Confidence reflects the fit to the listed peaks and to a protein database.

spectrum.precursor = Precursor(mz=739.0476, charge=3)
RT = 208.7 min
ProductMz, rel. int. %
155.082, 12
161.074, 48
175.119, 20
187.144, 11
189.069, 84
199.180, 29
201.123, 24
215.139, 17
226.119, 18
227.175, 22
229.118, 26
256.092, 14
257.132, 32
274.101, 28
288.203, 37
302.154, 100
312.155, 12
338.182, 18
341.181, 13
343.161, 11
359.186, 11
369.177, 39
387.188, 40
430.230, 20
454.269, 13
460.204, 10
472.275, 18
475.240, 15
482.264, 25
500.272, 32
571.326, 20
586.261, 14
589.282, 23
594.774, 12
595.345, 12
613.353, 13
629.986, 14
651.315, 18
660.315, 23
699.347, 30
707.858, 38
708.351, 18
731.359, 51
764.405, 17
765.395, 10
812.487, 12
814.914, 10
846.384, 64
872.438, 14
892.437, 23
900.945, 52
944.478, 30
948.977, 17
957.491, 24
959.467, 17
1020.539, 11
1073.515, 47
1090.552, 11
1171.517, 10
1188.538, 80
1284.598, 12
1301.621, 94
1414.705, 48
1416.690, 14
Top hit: GMLLGDTIILDNLDAANHYR
Confidence: 99%
Modified residues: none
Calculated monoisotopic mass: 2214.1103 Da
Error: +4.8 ppm
Intensity explained: 72%
Protein's organism: Homo sapiens
Residues whose order the peaks leave open: G1-M2, D6-T7
Fragment annotation: {"a2": 161.074, "y1": 175.119, "int. TI-CO": 187.144, "b2": 189.069, "int. LL-CO": 199.180, "int. LD-CO": 201.123, "int. TI": 215.139, "int. LL": 227.175, "int. LD": 229.118, "int. GDT-H2O": 256.092, "int. GDT": 274.101, "b3": 302.154, "y2": 338.182, "int. LDN": 343.161, "int. LGDT": 387.188, "y3": 475.240, "y10-NH3++": 586.261, "y4": 589.282, "y10++": 594.774, "y11++": 651.315, "y5": 660.315, "y12-NH3++": 699.347, "y12++": 707.858, "y6": 731.359, "y13++": 764.405, "y7": 846.384, "y15++": 872.438, "y16-NH3++": 892.437, "y16++": 900.945, "y17-NH3++": 948.977, "y17++": 957.491, "y8": 959.467, "y9": 1073.515, "y10-NH3": 1171.517, "y10": 1188.538, "y11-NH3": 1284.598, "y11": 1301.621, "y12": 1414.705}

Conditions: The sample was prepared from Homo sapiens. Recorded for this sample: material: peripheral blood mononuclear cell nuclear extract; treatment: none (nuclear proteome); extract: nuclear extract, FASP digest; method: label-free, SAX fractionation; fraction: SAX pH 3. Ion dissociation was performed by HCD.